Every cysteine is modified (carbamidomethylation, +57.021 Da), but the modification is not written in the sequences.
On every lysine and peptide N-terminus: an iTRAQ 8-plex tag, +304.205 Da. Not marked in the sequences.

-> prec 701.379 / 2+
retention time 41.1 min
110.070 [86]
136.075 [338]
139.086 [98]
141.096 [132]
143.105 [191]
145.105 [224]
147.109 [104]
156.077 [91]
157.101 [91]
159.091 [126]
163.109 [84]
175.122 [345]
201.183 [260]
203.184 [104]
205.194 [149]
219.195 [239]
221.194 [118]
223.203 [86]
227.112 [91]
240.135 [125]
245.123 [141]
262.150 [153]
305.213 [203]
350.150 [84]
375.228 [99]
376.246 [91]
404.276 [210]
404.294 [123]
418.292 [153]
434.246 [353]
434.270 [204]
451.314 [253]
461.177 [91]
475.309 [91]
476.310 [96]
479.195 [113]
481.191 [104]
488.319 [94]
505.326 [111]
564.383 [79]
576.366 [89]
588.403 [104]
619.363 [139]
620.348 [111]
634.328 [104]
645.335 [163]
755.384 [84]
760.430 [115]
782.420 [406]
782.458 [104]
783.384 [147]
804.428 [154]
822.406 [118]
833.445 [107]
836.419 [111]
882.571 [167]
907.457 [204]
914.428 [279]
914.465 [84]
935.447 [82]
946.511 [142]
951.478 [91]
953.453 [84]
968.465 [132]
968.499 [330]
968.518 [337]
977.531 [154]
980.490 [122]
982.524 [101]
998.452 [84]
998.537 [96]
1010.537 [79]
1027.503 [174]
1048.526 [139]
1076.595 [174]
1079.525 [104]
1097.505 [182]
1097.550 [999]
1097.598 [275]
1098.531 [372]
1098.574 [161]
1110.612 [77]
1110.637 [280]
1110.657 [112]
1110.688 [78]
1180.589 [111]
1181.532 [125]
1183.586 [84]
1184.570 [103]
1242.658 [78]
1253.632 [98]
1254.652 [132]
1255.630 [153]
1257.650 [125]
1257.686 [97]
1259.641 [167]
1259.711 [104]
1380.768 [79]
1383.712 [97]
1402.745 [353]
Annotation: 175.122 (y1 +R) | 262.150 (y2 +S) | 488.319 (y4 +II) | 619.363 (y5 +M) | 782.420 (y6 +Y) | 968.499 (y7 +W) | 783.384 (b3 +EWY) | 914.428 (b4 +M) | 1027.503 (b5 +I) | 245.123 (y2-NH3) | 951.478 (y7-NH3) | 136.075 (Y immonium) | 159.091 (W immonium) | 305.213 (intact tag)
Candidate: EWYMIISR 0.99
Mods: only the fixed ones; Theoretical neutral mass: 1400.7429 Da; From protein: HECT-type E3 ubiquitin transferase (HUWE1, A0ABI7WBH8); Position in protein: 4109-4116; Observed mass: 1400.743 Da; Order taken from the database: none

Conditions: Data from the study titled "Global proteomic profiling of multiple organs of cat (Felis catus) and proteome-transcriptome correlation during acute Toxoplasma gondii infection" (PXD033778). In terms of species, the sample is from Felis catus. Sample conditions: time: 7 days post-infection. Cleaved with trypsin. Instrument = TripleTOF 5600.